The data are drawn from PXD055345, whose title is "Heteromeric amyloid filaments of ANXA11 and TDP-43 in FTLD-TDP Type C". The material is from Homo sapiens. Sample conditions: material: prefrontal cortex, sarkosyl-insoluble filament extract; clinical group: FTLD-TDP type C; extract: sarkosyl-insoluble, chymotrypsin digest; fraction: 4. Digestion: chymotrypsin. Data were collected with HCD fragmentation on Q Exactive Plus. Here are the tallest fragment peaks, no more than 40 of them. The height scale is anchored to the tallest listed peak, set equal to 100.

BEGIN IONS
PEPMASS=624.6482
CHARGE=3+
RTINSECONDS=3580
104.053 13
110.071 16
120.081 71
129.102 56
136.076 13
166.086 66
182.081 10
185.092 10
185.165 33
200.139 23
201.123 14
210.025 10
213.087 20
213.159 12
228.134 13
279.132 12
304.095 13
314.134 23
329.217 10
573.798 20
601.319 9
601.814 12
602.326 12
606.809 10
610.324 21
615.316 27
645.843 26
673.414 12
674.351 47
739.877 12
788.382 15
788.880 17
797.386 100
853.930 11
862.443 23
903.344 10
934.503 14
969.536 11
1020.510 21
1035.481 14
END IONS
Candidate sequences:
  KLSPKHPESNTAGMDIF | 90%
Mods: none
Chemical formula: C82H130N22O26S
Calculated mass: 1870.9247 Da
Error: -1.0 ppm
Intensity explained: 59%
Backbone bonds with an ion: 7 of 16
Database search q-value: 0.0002
Protein match: Chloride intracellular channel protein 4 (CLIC4, Q9Y696)
Position in protein: 106-122
Order not fixed by the main ion series: K1-S3, P4-T11
Peak labels:
166.086  y1 +F
329.217  b3 +KLS
610.324  b11(2+)
645.843  b12(2+) +A
674.351  b13(2+) +G
739.877  b14(2+) +M
797.386  b15(2+) +D
853.930  b16(2+) +I
673.414  b6-H2O
601.319  b11-H2O(2+)
601.814  b11-NH3(2+)
788.382  b15-H2O(2+)
788.880  b15-NH3(2+)
185.092  int. SP
201.123  int. LS
304.095  int. GMD
314.134  int. PES
104.053  M immonium
110.071  H immonium
120.081  F immonium